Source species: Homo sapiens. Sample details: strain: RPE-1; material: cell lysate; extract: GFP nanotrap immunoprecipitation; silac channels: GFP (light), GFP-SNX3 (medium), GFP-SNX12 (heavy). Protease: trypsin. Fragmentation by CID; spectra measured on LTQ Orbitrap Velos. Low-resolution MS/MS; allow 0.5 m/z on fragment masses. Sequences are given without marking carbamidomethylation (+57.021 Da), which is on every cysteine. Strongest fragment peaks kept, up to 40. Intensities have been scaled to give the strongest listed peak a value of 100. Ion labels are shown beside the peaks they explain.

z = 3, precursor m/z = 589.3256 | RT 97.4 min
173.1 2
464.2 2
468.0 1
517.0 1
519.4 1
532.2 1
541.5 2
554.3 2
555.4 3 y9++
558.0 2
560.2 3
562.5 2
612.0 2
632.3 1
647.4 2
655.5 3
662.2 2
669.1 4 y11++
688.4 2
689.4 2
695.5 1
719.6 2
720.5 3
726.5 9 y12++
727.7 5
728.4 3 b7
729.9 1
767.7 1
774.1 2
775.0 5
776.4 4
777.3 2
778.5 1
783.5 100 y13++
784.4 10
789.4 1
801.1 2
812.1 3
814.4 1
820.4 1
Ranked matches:
1. SINDNIAIFTEVQK[Label:13C(6)15N(2)]R[Label:13C(6)15N(4)] 0.99
Formula: C64[13C]12H126N16[15N]6O25
Precursor mass error: +3.4 ppm
Share of listed intensity explained: 60%
Bond coverage: 5 of 14
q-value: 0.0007
Taxon: Homo sapiens
Measured neutral mass: 1764.955 Da